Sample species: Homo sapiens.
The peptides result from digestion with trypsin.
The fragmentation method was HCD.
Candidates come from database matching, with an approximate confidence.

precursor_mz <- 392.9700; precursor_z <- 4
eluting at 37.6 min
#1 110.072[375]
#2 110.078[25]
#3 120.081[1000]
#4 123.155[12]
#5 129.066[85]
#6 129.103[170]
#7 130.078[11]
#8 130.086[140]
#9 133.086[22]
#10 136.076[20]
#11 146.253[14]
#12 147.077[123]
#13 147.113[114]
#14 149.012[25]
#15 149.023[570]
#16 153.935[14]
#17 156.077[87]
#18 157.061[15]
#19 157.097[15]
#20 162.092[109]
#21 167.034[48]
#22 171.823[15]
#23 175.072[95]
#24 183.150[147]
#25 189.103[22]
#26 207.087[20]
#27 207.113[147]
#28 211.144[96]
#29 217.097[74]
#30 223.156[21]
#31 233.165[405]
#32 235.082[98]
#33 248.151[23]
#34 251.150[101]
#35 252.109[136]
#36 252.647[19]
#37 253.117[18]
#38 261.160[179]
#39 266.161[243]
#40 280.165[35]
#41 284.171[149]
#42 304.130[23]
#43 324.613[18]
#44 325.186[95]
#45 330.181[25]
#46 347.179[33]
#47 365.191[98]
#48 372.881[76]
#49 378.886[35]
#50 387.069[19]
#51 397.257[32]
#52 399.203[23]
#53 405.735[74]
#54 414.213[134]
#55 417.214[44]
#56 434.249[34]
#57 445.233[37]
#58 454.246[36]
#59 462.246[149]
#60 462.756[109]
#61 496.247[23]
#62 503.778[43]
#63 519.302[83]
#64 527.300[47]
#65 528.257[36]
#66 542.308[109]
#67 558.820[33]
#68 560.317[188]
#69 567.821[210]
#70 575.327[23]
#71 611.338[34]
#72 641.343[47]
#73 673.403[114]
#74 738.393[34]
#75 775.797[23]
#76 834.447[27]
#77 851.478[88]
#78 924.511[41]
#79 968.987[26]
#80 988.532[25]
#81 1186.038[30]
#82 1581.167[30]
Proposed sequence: IFSSPLNHIYLHK, near certain
Formula: C75H113N19O18; Mass error: -0.1 ppm; Source protein: Methionine aminopeptidase 1D, mitochondrial (METAP1D, Q6UB28); Location: 18-30; Taxon: Homo sapiens; Measured neutral mass: 1567.851 Da; Order taken from the database: I1-F2
Fragment ions: {"147.113": "y1 +K", "284.171": "y2 +H", "397.257": "y3 +L", "560.317": "y4 +Y", "673.403": "y5 +I", "405.735": "y6++ +H", "924.511": "y7 +N", "462.756": "y7++", "519.302": "y8++ +L", "567.821": "y9++ +P", "378.886": "y9+++", "611.338": "y10++ +S", "261.160": "b2 +IF", "129.103": "y1-H2O", "130.086": "y1-NH3", "266.161": "y2-H2O", "542.308": "y4-H2O", "454.246": "y7-NH3++", "330.181": "b3-H2O", "417.214": "b4-H2O", "233.165": "a2", "147.077": "internal SS-CO", "157.061": "internal SS-H2O", "175.072": "internal SS", "183.150": "internal PL-CO", "211.144": "internal PL", "223.156": "internal HI-CO", "251.150": "internal HI", "252.109": "internal NH", "325.186": "internal PLN", "365.191": "internal LNH", "414.213": "internal HIY", "462.246": "internal PLNH", "527.300": "internal HIYL", "528.257": "internal NHIY", "575.327": "internal PLNHI", "738.393": "internal PLNHIY", "110.072": "Imm-H", "120.081": "Imm-F", "136.076": "Imm-Y"}